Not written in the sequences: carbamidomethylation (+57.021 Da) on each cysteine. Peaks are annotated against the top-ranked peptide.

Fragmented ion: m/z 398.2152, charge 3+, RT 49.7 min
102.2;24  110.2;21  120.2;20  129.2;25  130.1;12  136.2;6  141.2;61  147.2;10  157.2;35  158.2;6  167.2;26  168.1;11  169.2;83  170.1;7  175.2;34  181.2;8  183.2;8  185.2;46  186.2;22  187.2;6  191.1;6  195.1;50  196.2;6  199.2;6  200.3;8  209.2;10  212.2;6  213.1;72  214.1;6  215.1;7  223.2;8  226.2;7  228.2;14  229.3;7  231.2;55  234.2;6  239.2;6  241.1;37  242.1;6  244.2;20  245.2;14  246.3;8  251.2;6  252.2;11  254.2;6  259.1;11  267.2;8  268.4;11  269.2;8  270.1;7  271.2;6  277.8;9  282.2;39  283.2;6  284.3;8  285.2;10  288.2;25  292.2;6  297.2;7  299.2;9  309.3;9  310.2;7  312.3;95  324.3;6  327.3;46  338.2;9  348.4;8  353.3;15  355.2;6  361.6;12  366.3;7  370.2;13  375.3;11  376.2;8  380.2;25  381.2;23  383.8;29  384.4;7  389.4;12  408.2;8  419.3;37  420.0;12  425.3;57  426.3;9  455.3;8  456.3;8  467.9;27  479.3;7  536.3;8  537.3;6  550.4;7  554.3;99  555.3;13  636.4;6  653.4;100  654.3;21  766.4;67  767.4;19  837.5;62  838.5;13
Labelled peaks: 175.2 -> y1, 288.2 -> y2, 425.3 -> y3, 554.3 -> y4, 277.8 -> y4(2+), 653.4 -> y5, 327.3 -> y5(2+), 766.4 -> y6, 383.8 -> y6(2+), 837.5 -> y7, 419.3 -> y7(2+), 467.9 -> y8(2+), 312.3 -> y8(3+), 259.1 -> b2, 408.2 -> y3-NH3, 536.3 -> y4-H2O, 636.4 -> y5-NH3, 241.1 -> b2-H2O, 231.2 -> a2, 426.3 -> y3+i, 555.3 -> y4+i, 654.3 -> y5+i, 767.4 -> y6+i, 838.5 -> y7+i
Candidate: EEPALVEHIR (prob. 0.99)
Monoisotopic mass: 1191.6248 Da
Intensity explained: 45%
Measured neutral mass: 1191.624 Da
Order taken from the database: none

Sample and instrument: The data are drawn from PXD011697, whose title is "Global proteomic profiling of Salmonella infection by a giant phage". The origin of the sample is Salmonella phage SPN3US. Sample conditions: material: cells; medium: M9CA medium with glucose. The digest was prepared with trypsin. Mass spectrometer used: Orbitrap Fusion Lumos. Fragments were measured at unit resolution, so match them within 0.5 m/z.